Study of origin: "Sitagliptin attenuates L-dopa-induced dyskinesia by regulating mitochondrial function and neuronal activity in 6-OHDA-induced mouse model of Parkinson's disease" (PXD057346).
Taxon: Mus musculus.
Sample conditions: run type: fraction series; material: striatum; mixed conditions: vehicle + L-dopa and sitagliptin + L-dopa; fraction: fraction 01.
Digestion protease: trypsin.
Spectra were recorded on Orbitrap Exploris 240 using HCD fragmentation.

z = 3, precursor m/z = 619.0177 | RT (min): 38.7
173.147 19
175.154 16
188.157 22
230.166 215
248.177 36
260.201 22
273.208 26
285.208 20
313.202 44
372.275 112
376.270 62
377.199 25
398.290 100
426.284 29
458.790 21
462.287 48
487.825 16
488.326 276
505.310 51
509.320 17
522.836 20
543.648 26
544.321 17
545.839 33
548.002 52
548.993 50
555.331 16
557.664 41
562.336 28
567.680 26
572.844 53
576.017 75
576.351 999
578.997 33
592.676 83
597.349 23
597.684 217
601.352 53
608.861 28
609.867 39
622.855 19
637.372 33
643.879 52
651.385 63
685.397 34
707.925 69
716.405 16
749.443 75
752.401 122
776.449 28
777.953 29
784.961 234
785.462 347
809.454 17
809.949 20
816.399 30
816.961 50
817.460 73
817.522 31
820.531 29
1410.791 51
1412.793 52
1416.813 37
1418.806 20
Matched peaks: 376.270 is y_1, 505.310 is y_2, 488.326 is y_4 2+, 545.839 is y_5 2+, 609.867 is y_6 2+, 377.199 is b_1, 601.352 is y_6-NH3 2+, 426.284 is b_2-CH4SO, 816.399 is b_5-CH4SO, 462.287 is a_2, 597.684 is parent-CH4SO 3+, 230.166 is cleaved tag
Sequences that fit:
* [+229.1629]-M[+15.9949]IM[+15.9949]QDK[+229.1629]LEK[+229.1629] - strong
Mods: a TMT 6/10/11-plex tag on the N-terminus, oxidation on M1, oxidation on M3, a TMT 6/10/11-plex tag on K6 and a TMT 6/10/11-plex tag on K9
Elemental formula: C72[13C]12H146N15[15N]3O23S2
Calculated monoisotopic mass: 1854.0563 Da
Mass error: -13.5 ppm
Share of listed intensity explained: 23%
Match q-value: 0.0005
Measured neutral mass: 1854.031 Da
Stretches of unproven order: I2-M3, K6-L7